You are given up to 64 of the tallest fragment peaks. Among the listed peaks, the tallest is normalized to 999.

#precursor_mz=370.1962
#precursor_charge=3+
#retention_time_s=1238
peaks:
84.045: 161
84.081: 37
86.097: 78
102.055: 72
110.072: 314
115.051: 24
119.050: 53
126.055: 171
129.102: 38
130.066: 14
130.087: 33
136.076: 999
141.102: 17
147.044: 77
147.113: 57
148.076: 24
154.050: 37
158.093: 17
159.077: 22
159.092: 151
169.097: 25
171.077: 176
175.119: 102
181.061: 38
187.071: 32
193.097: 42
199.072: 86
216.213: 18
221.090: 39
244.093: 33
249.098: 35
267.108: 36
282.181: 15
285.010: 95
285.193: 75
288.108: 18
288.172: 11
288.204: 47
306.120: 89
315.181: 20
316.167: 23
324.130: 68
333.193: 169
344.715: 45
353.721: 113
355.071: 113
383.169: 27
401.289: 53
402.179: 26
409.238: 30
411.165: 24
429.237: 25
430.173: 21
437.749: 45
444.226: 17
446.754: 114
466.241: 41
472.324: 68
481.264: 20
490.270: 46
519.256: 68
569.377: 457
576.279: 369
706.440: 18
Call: ESGEHPALLR (99%)
PTMs: none
Molecular formula: C47H77N15O16
Monoisotopic mass: 1107.5673 Da
Precursor error: -0.5 ppm
Intensity explained: 39%
Bond coverage: 8 of 9
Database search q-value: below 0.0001
Source protein: Pyrroline-5-carboxylate reductase (proC, Q0RS26)
Species: Frankia alni
Neutral mass: 1107.567 Da
Interpreted peaks: 84.045 [immonium E-H2O], 86.097 [immonium L/I], 102.055 [a1], 110.072 [immonium H], 158.093 [y1-NH3], 175.119 [y1], 199.072 [b2-H2O], 282.181 [internal PAL], 285.193 [y5^2], 288.204 [y2], 306.120 [internal GEH-H2O], 324.130 [internal GEH], 353.721 [y6^2], 401.289 [y3], 409.238 [y7-H2O^2], 411.165 [internal SGEH], 437.749 [y8-H2O^2], 446.754 [y8^2], 472.324 [y4], 481.264 [y9-H2O^2], 490.270 [y9^2], 569.377 [y5], 706.440 [y6]

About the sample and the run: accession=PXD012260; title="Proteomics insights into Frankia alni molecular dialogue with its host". The sample was sourced from Frankia alni ACN14a. The protease here was trypsin. Instrument of acquisition: Q Exactive.